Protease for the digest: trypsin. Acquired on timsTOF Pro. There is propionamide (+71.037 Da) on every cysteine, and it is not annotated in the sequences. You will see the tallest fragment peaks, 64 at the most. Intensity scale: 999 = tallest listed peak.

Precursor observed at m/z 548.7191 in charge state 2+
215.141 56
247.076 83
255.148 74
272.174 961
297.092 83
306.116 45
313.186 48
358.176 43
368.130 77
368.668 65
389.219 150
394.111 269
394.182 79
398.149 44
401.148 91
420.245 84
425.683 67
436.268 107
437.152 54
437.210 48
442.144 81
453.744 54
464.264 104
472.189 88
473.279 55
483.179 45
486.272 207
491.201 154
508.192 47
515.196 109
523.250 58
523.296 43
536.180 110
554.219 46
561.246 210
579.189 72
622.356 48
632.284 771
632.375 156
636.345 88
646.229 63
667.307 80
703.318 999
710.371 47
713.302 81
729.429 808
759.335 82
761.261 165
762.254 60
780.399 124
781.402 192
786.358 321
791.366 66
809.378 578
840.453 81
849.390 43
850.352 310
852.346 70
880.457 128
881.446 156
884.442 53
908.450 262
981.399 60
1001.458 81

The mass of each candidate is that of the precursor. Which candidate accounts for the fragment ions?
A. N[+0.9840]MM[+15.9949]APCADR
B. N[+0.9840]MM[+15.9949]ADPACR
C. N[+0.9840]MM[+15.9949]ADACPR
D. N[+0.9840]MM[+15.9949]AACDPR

N[+0.9840]MM[+15.9949]AACDPR, candidate D. b and y ions matched to peaks: 8 for A, 8 for B, 9 for C and 11 for D.

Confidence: near certain, 99%
Fragment ions:
| m/z | ion |
|---|---|
| 272.174 | y2 |
| 561.246 | y4 |
| 632.284 | y5 |
| 703.318 | y6 |
| 850.352 | y7 |
| 425.683 | y7^2+ |
| 981.399 | y8 |
| 491.201 | y8^2+ |
| 247.076 | b2 |
| 394.111 | b3 |
| 536.180 | b5 |
| 255.148 | y2-NH3 |
| 786.358 | y7-CH4SO |
| 401.148 | b4-CH4SO |
| 472.189 | b5-CH4SO |
| 761.261 | b7-CH4SO |
| 508.192 | a5 |